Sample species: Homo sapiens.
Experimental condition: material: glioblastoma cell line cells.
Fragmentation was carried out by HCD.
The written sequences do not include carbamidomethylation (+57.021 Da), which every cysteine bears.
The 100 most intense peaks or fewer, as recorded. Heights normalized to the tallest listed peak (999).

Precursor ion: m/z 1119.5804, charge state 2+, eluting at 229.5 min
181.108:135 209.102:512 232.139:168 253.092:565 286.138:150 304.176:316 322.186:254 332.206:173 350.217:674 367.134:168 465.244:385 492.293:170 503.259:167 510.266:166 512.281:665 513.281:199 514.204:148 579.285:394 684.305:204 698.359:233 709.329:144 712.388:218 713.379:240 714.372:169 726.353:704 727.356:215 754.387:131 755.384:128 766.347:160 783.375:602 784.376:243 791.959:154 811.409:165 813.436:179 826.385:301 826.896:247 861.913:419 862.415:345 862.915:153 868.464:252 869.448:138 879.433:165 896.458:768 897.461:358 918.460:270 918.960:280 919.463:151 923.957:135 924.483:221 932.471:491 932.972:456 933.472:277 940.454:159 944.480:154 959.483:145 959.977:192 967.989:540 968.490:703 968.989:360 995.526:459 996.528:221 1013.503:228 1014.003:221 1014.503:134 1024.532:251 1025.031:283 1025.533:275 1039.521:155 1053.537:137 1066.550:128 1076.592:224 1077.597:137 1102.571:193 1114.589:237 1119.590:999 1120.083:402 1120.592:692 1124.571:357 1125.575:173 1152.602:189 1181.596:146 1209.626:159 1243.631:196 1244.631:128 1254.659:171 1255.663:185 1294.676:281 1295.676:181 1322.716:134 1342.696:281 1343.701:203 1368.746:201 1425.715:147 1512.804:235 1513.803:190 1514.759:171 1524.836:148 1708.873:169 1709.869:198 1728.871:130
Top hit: VIHDNFGIVEGLMTTVHAITA - very strong, 99%
Modifications: none
Calculated mass: 2237.1514 Da
Mass error: -2.3 ppm
Observed mass: 2237.146 Da
Residues the ladder does not order: V1-I2, T14-V16, T20-A21
Assignments:
- 181.108: int(HA-28)
- 209.102: int(HA)
- 253.092: int(HD)
- 286.138: int(VEG)
- 322.186: int(HAI)
- 332.206: b3-18
- 350.217: b3
- 367.134: int(HDN)
- 465.244: b4
- 512.281: y5
- 513.281: y5 iso1
- 514.204: int(HDNF)
- 579.285: b5
- 698.359: a6
- 709.329: b6-17
- 726.353: b6
- 727.356: b6 iso1
- 755.384: a7
- 766.347: b7-17
- 783.375: b7
- 784.376: b7 iso1
- 813.436: y8
- 868.464: a8
- 879.433: b8-17
- 896.458: b8
- 897.461: b8 iso1
- 923.957: b17-17^2
- 932.471: b17^2
- 932.972: b17^2 iso1
- 933.472: b17^2 iso2
- 944.480: y9
- 959.483: b18-17^2
- 959.977: b18-17^2 iso1
- 967.989: b18^2
- 968.490: b18^2 iso1
- 968.989: b18^2 iso2
- 995.526: b9
- 996.528: b9 iso1
- 1013.503: y19^2
- 1014.003: y19^2 iso1
- 1014.503: y19^2 iso2
- 1024.532: b19^2
- 1025.031: b19^2 iso1
- 1025.533: b19^2 iso2
- 1066.550: b20-17^2
- 1114.589: y11
- 1124.571: b10
- 1125.575: b10 iso1
- 1181.596: b11
- 1243.631: y12
- 1244.631: y12 iso1
- 1294.676: b12
- 1295.676: b12 iso1
- 1342.696: y13
- 1343.701: y13 iso1
- 1425.715: b13
- 1512.804: y15
- 1513.803: y15 iso1
- 1708.873: b16-18
- 1709.869: b16-18 iso1